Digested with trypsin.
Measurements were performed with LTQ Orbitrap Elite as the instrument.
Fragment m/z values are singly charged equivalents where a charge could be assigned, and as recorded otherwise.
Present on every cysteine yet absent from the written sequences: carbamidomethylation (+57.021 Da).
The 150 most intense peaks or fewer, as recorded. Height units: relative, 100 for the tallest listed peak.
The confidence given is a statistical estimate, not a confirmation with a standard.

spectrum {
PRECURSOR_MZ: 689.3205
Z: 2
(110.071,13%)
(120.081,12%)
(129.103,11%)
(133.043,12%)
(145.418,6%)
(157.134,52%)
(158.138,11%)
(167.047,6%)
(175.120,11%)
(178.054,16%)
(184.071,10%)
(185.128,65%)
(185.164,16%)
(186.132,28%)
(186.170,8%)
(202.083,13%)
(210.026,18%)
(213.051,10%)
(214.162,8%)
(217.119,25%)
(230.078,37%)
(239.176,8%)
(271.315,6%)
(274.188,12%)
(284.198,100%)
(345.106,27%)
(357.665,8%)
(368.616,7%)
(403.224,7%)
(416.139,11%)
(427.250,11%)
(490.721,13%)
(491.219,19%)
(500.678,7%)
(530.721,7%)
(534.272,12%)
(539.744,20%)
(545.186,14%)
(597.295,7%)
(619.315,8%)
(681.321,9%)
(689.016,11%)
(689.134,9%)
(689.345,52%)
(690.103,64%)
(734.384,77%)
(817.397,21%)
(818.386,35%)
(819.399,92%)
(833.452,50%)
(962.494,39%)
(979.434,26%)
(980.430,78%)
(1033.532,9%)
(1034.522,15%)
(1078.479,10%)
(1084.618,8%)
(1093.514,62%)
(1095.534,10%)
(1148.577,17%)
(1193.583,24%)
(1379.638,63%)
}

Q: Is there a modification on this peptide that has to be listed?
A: No, nothing to report.

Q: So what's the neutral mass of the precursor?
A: Computed: 1376.626 Da. Method: (m/z − 1.00728) × 2.

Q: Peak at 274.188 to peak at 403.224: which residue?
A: The spacing comes out at 129.036. That corresponds to glutamate (E), residue mass 129.043.

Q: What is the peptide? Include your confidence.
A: NDDAEVSLMEVR (near certain)

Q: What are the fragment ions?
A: 175.120 (y1), 274.188 (y2), 403.224 (y3), 534.272 (y4), 734.384 (y6), 833.452 (y7), 962.494 (y8), 1033.532 (y9), 1148.577 (y10), 230.078 (b2), 345.106 (b3), 416.139 (b4), 545.186 (b5), 213.051 (b2-NH3), 202.083 (a2)

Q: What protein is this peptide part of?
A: FACT complex subunit SSRP1 (SSRP1, Q08945), residues 153 to 164.